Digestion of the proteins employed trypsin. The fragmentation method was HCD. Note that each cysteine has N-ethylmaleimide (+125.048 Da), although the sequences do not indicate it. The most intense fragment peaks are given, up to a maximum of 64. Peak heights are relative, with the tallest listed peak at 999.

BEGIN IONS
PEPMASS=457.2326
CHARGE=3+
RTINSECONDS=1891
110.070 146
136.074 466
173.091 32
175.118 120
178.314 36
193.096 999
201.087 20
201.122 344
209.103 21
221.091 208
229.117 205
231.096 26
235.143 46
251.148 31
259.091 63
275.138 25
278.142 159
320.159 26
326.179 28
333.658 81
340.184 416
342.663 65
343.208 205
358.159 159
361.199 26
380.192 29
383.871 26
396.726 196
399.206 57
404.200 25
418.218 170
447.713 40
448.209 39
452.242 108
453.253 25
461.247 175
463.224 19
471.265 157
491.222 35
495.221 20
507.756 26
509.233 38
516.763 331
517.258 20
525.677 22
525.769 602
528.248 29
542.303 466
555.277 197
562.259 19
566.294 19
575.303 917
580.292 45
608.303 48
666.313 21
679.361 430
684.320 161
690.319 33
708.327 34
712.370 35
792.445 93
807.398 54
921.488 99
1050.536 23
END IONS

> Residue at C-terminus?
R, arginine.

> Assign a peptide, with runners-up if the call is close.
  GYVEEIHAQPAR (very strong, 99%)

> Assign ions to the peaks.
a2 193.096
y10^2 575.303
y9^2 525.769
immonium Y 136.074
y5 542.303
y6 679.361
y6^2 340.184
int. VE-CO 201.122
y9-H2O^2 516.763
b2 221.091
int. VE 229.117
y3 343.208
y7^2 396.726
y8^2 461.247
int. VEE 358.159
y4 471.265
immonium H 110.070
y1 175.118
y8-H2O^2 452.242
y8 921.488
y7 792.445
int. EE 259.091
int. EEIH 509.233
int. IH 251.148
int. EIH 380.192
y3-NH3 326.179
int. EE-CO 231.096
b3 320.159
y10^3 383.871
y4-H2O 453.253
y9 1050.536
int. HA 209.103
y9-NH3^2 517.258
y10-H2O^2 566.294